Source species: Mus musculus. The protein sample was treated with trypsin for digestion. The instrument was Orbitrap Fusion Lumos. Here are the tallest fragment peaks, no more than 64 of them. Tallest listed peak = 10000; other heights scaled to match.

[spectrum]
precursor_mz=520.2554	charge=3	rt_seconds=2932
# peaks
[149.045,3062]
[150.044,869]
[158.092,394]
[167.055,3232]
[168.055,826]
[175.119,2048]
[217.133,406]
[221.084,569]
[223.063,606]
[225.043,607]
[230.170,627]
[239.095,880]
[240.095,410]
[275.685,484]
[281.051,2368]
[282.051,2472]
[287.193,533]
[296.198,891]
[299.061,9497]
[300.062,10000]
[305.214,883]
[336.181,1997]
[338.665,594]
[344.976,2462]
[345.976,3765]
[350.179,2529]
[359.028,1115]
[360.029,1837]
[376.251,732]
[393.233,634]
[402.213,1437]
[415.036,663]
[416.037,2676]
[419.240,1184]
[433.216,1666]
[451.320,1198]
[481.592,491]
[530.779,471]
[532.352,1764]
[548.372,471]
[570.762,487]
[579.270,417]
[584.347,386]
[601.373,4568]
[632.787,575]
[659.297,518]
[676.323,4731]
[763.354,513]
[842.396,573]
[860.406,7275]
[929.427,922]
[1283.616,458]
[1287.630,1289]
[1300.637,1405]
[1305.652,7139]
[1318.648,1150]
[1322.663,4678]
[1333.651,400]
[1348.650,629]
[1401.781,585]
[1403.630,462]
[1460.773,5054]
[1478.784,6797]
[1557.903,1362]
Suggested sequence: [TMTpro]-ARS[Phospho]PSPC[Carbamidomethyl]PFR
Confidence: very strong, 99%
Modified residues: a TMTpro tag on the N-terminus, phosphorylation on S3 and carbamidomethylation on C7
Chemical formula: C58[13C]7H105N18[15N]2O20PS
Bond coverage: 8 of 9
Protein match: Kinase (Itpkb, B2RXC2)
Organism: Mus musculus
Precursor neutral mass: 1557.744 Da
Residues the ladder does not order: P8-F9
Assigned peaks: y1 at 175.12, y3 at 419.24, y4 at 579.27, y5 at 676.32, y5 2+ at 338.67, y6 at 763.35, y7 at 860.41, b1 at 376.25, b2 at 532.35, b3 2+ at 350.18, b7 2+ at 570.76, y1-NH3 at 158.09, y3-NH3 at 402.21, y5-NH3 at 659.30, y7-H2O at 842.40, y8-H3PO4 at 929.43, b3-H3PO4 at 601.37, b5-H3PO4 2+ at 393.23, b5-H2O 2+ at 433.22, cleaved tag at 305.21